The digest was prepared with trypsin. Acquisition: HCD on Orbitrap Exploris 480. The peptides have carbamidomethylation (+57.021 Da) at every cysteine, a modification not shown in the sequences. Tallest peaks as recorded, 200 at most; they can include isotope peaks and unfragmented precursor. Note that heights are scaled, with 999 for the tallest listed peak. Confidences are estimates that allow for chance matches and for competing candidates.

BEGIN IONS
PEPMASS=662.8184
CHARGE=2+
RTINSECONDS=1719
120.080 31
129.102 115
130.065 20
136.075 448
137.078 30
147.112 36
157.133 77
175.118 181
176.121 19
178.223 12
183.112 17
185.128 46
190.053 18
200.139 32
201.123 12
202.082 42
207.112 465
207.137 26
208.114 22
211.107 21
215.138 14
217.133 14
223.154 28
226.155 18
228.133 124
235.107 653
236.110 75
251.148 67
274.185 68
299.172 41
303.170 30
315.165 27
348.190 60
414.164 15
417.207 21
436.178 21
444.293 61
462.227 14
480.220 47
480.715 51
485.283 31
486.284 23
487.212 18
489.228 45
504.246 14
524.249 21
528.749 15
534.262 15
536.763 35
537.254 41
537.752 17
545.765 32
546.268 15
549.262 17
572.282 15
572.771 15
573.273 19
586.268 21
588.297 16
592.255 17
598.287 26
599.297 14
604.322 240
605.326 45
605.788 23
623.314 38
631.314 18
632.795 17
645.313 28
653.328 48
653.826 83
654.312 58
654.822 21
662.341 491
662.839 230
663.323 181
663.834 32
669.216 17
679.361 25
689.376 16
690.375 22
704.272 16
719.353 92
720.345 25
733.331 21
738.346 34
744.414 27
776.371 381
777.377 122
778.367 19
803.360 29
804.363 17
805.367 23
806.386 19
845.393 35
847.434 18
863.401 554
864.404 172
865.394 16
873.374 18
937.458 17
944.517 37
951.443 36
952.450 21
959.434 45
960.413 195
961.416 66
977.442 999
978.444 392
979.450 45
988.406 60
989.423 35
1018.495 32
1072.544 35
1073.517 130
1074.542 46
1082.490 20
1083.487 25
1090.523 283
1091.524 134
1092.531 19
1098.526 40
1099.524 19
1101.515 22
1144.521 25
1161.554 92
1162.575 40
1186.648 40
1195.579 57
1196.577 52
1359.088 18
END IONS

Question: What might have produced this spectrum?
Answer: YAINSGDCGIVR
Est. probability: 99%

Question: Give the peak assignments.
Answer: 175.118 (y1) | 274.185 (y2) | 444.293 (y4) | 604.322 (y5) | 719.353 (y6) | 776.371 (y7) | 863.401 (y8) | 977.442 (y9) | 489.228 (y9^2+) | 1090.523 (y10) | 545.765 (y10^2+) | 1161.554 (y11) | 235.107 (b2) | 348.190 (b3) | 462.227 (b4) | 549.262 (b5) | 845.393 (y8-H2O) | 959.434 (y9-H2O) | 960.413 (y9-NH3) | 480.220 (y9-H2O^2+) | 480.715 (y9-NH3^2+) | 536.763 (y10-H2O^2+) | 537.254 (y10-NH3^2+) | 1144.521 (y11-NH3) | 572.282 (y11-H2O^2+) | 572.771 (y11-NH3^2+) | 207.112 (a2) | 654.312 (p-NH3^2+) | 157.133 (AI-CO internal) | 185.128 (AI internal) | 200.139 (IN-CO internal) | 202.082 (NS internal) | 228.133 (IN internal) | 299.172 (AIN internal) | 315.165 (INS internal) | 136.075 (Imm-Y) | 137.078 (Imm-Y M+1) | 176.121 (y1 M+1) | 208.114 (a2 M+1) | 236.110 (b2 M+1) | 537.752 (y10-NH3^2+ M+1) | 546.268 (y10^2+ M+1) | 573.273 (y11-NH3^2+ M+1) | 605.326 (y5 M+1) | 777.377 (y7 M+1) | 864.404 (y8 M+1) | 961.416 (y9-NH3 M+1) | 978.444 (y9 M+1) | 979.450 (y9 M+2) | 1091.524 (y10 M+1) | 1092.531 (y10 M+2)

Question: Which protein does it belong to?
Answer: Coatomer subunit alpha (copa-1, Q9N4H7), residues 555 to 566.

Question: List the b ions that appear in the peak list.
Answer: b2, b3, b4 and b5.

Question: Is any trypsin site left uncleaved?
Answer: None present.